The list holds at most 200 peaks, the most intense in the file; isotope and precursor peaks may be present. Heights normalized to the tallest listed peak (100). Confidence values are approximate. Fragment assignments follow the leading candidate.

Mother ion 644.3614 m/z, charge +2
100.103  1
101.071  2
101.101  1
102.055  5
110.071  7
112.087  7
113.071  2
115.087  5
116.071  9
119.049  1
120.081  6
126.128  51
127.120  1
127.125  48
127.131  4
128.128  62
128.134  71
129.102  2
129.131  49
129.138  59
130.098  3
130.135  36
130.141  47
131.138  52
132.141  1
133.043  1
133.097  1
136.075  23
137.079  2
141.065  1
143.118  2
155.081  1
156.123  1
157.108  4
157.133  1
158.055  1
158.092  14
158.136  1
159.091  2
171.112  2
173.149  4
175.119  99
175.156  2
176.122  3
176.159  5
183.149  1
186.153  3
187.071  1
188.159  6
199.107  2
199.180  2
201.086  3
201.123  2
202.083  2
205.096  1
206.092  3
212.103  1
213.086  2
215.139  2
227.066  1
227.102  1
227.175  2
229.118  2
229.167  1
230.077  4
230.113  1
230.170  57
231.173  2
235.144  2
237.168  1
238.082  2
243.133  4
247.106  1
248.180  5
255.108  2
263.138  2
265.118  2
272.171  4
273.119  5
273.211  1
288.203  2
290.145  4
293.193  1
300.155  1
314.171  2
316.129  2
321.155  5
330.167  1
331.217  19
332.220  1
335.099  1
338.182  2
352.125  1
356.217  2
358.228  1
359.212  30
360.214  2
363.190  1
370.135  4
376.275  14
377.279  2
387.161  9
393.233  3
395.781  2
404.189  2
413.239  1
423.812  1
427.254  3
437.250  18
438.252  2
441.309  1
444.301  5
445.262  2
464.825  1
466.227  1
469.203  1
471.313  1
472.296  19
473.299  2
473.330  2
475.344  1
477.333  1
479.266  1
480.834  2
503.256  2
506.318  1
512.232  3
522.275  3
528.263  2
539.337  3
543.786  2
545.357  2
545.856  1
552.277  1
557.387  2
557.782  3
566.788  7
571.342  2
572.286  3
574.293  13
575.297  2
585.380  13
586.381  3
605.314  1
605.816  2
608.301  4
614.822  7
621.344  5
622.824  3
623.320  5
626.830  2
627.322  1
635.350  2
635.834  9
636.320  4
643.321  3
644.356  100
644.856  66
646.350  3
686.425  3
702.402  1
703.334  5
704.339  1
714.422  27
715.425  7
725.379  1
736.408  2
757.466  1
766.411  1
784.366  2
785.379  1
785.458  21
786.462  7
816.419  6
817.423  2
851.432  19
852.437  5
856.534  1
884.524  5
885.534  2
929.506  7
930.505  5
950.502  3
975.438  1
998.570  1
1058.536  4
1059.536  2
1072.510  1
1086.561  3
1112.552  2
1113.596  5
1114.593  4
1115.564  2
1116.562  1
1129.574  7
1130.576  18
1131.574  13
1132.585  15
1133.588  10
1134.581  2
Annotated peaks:
y1: 175.119
y2: 290.145
y3: 404.189
y4: 503.256
y5: 574.293
y6: 703.334
y7: 816.419
y8: 929.506
b1: 359.212
b2: 472.296
b3: 585.380
b4: 714.422
b5: 785.458
b6: 884.524
b7: 998.570
b8: 1113.596
y1-H2O: 157.108
y1-NH3: 158.092
y2-NH3: 273.119
y3-NH3: 387.161
a1: 331.217
a2: 444.301
a3: 557.387
a4: 686.425
a5: 757.466
a6: 856.534
p-H2O++: 635.350
p++: 644.356
internal AV-CO: 143.118
internal AV: 171.112
internal LL-CO: 199.180
internal EA: 201.086
internal ND-CO: 202.083
internal LE-CO: 215.139
internal LL: 227.175
internal ND: 230.077
internal LE: 243.133
internal EAV: 300.155
internal LEA: 314.171
internal LLE: 356.217
internal LEAV: 413.239
internal LLEA: 427.254
immonium E: 102.055
immonium R-NH3: 112.087
tag ion: 230.170
tag reporter: 126.128
tag reporter: 127.120
tag reporter: 127.125
tag reporter: 127.131
tag reporter: 128.128
tag reporter: 128.134
tag reporter: 129.131
tag reporter: 129.138
tag reporter: 130.135
tag reporter: 130.141
tag reporter: 131.138
tag reporter 13C: 132.141
y1 13C: 176.122
tag ion 13C: 231.173
a1 13C: 332.220
b1 13C: 360.214
b2 13C: 473.299
y5 13C: 575.297
b3 13C: 586.381
p++ 13C: 644.856
y6 13C: 704.339
b4 13C: 715.425
b5 13C: 786.462
y7 13C: 817.423
b6 13C: 885.534
y8 13C: 930.505
b8 13C: 1114.593
Peptide call: (tmt)-ELLEAVNDR
Conf.: fairly high, 90%
Lower-ranked matches: none close
PTMs: a TMT 6/10/11-plex tag on the N-terminus; Chemical formula: C52[13C]4H95N14[15N]O19; Matched intensity: 74%; Bond coverage: 8 of 8; Protein: Protein PML (Pml, Q60953); Residues: 300-308; Organism: Mus musculus; Observed mass: 1286.708 Da

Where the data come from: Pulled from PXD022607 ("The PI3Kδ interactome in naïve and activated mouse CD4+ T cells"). Sample origin: Mus musculus. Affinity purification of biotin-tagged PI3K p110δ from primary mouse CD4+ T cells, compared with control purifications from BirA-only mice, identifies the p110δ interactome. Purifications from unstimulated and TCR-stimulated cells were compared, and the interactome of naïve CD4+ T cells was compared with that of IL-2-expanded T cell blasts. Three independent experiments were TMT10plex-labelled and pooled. Streptavidin pull-down of p110δ-AviTag or control from lysates; in-gel trypsin digestion; TMT10plex labelling; high-pH reversed-phase fractionation; nLC-MS/MS on Q Exactive Plus with HCD. Proteolytic enzyme: trypsin. Instrument: Q Exactive Plus, HCD.